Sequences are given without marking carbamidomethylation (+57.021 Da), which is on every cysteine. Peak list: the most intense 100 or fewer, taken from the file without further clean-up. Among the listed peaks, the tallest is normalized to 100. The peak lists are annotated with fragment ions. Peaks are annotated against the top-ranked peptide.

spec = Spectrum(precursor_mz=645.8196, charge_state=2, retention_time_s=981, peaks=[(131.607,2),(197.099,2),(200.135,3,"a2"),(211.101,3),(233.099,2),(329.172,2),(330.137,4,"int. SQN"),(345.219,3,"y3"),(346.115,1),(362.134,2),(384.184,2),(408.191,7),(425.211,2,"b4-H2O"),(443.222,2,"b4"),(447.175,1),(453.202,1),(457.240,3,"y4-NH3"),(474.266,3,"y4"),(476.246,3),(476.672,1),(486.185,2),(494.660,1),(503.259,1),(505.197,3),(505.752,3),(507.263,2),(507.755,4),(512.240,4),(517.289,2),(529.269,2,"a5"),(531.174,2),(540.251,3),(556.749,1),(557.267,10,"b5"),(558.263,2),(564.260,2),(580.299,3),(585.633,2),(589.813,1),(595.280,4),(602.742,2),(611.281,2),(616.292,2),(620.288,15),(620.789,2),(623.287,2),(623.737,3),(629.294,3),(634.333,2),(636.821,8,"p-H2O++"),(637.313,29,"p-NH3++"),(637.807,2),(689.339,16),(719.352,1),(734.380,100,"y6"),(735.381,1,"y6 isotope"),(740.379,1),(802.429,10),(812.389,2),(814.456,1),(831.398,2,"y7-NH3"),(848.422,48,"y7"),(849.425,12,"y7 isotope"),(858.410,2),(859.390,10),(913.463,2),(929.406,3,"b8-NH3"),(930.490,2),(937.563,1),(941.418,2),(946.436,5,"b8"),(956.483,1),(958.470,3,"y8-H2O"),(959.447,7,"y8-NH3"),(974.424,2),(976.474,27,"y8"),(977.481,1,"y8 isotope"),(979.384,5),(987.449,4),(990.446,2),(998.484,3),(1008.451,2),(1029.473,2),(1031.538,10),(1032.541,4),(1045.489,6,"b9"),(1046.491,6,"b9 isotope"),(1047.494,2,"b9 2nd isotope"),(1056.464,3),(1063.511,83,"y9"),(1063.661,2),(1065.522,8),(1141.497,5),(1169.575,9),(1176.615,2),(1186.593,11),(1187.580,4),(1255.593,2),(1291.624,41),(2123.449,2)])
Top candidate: NLSQNPYEVAR
ID confidence: very strong
Modified residues: none
Formula: C55H87N17O19
Calculated monoisotopic mass: 1289.6364 Da
Intensity explained: 57%
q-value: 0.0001
From protein: Phospholipase A-2-activating protein (PDIGIT_LOCUS3221, A0A9W4XFV3)
Precursor neutral mass: 1289.625 Da
Specificity: one end was not made by the enzyme
Residues whose order the peaks leave open: N1-L2, P6-Y7, A10-R11

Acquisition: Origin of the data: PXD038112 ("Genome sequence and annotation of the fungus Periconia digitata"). Organism of origin: Periconia digitata. Experimental condition: strain: Y3 (CNCM I-4278); material: mycelium. Proteolysis: trypsin. Recorded on timsTOF Pro.